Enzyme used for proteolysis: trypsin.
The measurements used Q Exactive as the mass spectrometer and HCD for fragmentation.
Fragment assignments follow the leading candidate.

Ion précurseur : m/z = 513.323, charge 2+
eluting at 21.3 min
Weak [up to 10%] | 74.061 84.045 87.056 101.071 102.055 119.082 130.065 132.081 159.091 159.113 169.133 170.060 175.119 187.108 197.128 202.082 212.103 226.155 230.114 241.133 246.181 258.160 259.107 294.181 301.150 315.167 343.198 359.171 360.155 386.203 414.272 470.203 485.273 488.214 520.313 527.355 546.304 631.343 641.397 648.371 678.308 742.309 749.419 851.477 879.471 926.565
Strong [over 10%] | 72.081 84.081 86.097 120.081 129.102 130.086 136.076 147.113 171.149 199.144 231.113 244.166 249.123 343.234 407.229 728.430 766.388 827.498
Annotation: 147.113 y1 +K, 246.181 y2 +V, 343.234 y3 +P, 414.272 y4 +A, 527.355 y5 +L, 641.397 y6 +N, 728.430 y7 +S, 827.498 y8 +V, 926.565 y9 +V, 199.144 b2 +VV, 129.102 y1-H2O, 130.086 y1-NH3, 171.149 a2, 159.113 internal VS-CO, 169.133 internal PV-CO, 187.108 internal VS, 197.128 internal PV, 202.082 internal SN, 301.150 internal VSN, 315.167 internal SNL, 386.203 internal SNLA, 72.081 immonium V, 84.081 immonium K-NH3, 86.097 immonium L/I, 87.056 immonium N
Potential peptides:
- VVVSNLAPVK - 0.99
Share of listed intensity explained: 68% | Taxon: Tepidanaerobacter acetatoxydans | Measured neutral mass: 1024.631 Da